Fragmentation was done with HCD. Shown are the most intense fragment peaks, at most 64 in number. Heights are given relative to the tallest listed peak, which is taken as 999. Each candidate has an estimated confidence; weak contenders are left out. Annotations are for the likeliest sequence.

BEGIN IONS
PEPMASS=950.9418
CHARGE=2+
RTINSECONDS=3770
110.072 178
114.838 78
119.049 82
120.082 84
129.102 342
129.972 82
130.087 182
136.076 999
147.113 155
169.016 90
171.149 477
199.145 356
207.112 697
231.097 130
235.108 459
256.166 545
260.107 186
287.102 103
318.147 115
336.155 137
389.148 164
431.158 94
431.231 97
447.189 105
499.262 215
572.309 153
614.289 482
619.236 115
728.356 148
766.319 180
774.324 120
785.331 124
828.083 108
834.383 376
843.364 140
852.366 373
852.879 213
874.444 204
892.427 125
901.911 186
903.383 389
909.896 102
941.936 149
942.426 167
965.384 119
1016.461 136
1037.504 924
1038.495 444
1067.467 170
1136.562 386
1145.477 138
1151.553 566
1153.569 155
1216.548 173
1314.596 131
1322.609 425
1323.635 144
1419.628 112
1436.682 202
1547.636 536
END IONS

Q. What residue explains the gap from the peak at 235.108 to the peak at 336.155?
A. The gap is 101.047, which matches threonine (T), residue mass 101.048.

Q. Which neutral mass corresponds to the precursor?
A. 1899.869 Da, found by subtracting 1.00728 from the m/z and multiplying the difference by 2.

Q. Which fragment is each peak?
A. 147.11 y1 +K, 499.26 y4 +HNT, 614.29 y5 +D, 874.44 y7 +FI, 1037.50 y8 +Y, 1136.56 y9 +V, 1436.68 y12 +NGE, 235.11 b2 +AY, 336.16 b3 +T, 129.10 y1-H2O, 130.09 y1-NH3, 318.15 b3-H2O, 447.19 b4-H2O, 619.24 b6-NH3, 207.11 a2, 941.94 precursor-H2O^2, 942.43 precursor-NH3^2, 231.10 int TE, 110.07 imm. H, 120.08 imm. F, 136.08 imm. Y

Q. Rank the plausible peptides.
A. {"AYTENGEVYFIDHNTK": "confident, 99%"}

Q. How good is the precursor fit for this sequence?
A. The calculated m/z comes out at 950.9392, for an error of +2.7 ppm.

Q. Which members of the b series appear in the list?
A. b2 and b3.